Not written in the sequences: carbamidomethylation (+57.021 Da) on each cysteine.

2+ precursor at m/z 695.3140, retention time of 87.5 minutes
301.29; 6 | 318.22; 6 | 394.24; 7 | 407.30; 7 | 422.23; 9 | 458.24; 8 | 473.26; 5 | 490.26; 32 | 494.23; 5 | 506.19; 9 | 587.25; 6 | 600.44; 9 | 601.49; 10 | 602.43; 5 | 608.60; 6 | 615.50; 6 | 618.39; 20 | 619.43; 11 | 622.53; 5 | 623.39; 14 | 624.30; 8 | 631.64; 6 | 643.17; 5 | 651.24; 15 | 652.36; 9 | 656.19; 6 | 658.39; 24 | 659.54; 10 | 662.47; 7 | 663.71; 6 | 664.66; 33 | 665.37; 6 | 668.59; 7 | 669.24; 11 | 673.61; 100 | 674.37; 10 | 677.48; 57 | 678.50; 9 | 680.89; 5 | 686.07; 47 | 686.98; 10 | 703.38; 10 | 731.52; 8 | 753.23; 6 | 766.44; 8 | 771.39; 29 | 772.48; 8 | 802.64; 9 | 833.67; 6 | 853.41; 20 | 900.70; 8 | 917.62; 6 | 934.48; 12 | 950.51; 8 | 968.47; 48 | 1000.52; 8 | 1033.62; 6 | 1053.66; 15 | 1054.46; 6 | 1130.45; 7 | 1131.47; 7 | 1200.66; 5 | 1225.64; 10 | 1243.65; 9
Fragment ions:
ion	m/z
a(3)	394.24
b(3)	422.23
y(4)-NH3	473.26
y(4)	490.26
y(10)++	623.39
prec-H2O++	686.07
b(6)-H2O	753.23
y(6)	766.44
b(6)	771.39
b(6) M+1	772.48
y(7)	853.41
y(8)-H2O	950.51
y(8)	968.47
b(9)	1130.45
y(9)	1131.47
b(10)-H2O	1225.64
b(10)	1243.65
Candidates:
- [+43.0058]-TNYDSFEETIK [90%]
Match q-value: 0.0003 | Species: Bacillus subtilis | Residues whose order the peaks leave open: E8-T9

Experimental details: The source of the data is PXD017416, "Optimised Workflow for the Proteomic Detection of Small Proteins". The sample derives from Bacillus subtilis subsp. subtilis str. 168. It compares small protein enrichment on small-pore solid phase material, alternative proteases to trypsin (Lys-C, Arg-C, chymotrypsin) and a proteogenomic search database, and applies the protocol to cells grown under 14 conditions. Conditions of this sample: strain: 168 trp+; material: cells; extract: Lys-C digest; method: LTQ Orbitrap Elite, CID. The proteins underwent trypsin digestion. The data were collected using CID fragmentation. Low-resolution MS/MS; allow 0.5 m/z on fragment masses.